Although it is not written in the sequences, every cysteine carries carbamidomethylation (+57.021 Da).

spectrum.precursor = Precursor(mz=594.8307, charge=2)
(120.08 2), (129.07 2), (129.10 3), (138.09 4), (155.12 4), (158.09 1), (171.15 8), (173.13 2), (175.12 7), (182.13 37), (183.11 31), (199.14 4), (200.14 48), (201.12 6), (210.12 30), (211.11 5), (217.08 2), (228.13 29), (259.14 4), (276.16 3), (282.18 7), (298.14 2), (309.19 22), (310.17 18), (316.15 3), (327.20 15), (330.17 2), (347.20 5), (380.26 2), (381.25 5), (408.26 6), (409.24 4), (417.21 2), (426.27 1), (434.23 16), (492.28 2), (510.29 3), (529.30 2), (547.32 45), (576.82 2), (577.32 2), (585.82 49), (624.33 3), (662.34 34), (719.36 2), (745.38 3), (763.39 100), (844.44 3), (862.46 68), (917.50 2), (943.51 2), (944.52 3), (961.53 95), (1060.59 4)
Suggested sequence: QVVVTDLSATR 99%
Molecular formula: C50H89N15O18
Precursor mass error: -3.5 ppm
Source protein: Sorbitol dehydrogenase (SORD, Q00796)
Residues: 199-209
Protein's organism: Homo sapiens
Annotation:
* 763.39 = y7
* 961.53 = y9
* 862.46 = y8
* 585.82 = prec-H2O^2
* 200.14 = a2
* 547.32 = y5
* 662.34 = y6
* 183.11 = internal VT-H2O
* 210.12 = b2-H2O
* 228.13 = b2
* 309.19 = b3-H2O
* 310.17 = b3-NH3
* 434.23 = y4
* 327.20 = b3
* 171.15 = internal VV-CO
* 175.12 = y1
* 201.12 = internal VT
* 408.26 = b4-H2O
* 347.20 = y3
* 211.11 = b2-NH3
* 409.24 = b4-NH3
* 199.14 = internal VV
* 259.14 = y2-NH3
* 1060.59 = y10
* 510.29 = b5-NH3
* 624.33 = b6-H2O
* 316.15 = internal VTD
* 276.16 = y2
* 745.38 = y7-H2O
* 330.17 = y3-NH3
* 173.13 = internal VT-CO
* 417.21 = y4-NH3
* 298.14 = internal VTD-H2O
* 943.51 = y9-H2O
* 529.30 = y5-H2O
* 217.08 = internal TD
* 158.09 = y1-NH3
* 426.27 = b4

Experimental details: The sample under study is from Homo sapiens. The fragments were produced by HCD.